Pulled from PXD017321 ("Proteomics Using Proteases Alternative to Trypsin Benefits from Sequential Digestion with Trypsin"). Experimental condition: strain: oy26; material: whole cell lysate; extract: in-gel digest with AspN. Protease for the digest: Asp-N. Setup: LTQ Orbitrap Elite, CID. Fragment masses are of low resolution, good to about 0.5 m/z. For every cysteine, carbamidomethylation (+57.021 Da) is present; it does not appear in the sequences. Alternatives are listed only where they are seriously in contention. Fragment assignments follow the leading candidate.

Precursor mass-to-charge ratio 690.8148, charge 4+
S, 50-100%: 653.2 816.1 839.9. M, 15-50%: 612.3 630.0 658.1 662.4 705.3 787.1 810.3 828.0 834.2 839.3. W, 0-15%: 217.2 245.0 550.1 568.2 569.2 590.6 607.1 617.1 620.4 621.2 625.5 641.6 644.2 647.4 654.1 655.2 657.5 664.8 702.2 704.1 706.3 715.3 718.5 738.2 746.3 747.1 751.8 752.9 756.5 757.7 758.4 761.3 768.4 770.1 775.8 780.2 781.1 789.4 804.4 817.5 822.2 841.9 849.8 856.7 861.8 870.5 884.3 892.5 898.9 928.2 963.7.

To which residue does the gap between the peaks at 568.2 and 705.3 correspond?
A residue mass of 137.1, that of histidine (H), matches the observed gap of 137.1.

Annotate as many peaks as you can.
653.2 (b6) | 816.1 (y20(3+)) | 787.1 (y19(3+)) | 705.3 (y5) | 810.3 (y13(2+) or a8) | 828.0 (b21(3+)) | 757.7 (y18(3+)) | 621.2 (b11(2+)) | 804.4 (y6) | 245.0 (b2) | 568.2 (y4) | 706.3 (y5 iso1) | 217.2 (a2) | 898.9 (b16(2+)) | 654.1 (b6 iso1) | 841.9 (b15(2+))

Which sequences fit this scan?
DEASSYGKRFVINSQNCVHCKTC (confidence 99%)

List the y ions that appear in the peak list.
y4, y5, y6, y18, y19 and y20.

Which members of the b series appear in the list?
b2, b6, b11, b15, b16 and b21.

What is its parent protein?
Probable electron transfer flavoprotein-ubiquinone oxidoreductase, mitochondrial (SPAC20G8.04c, P87111), residues 585 to 607.

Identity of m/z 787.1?
m/z 787.1 is labelled y19(3+), which refers to the last 19 residues (SYGKRFVINSQNCVHCKTC), charge 3+.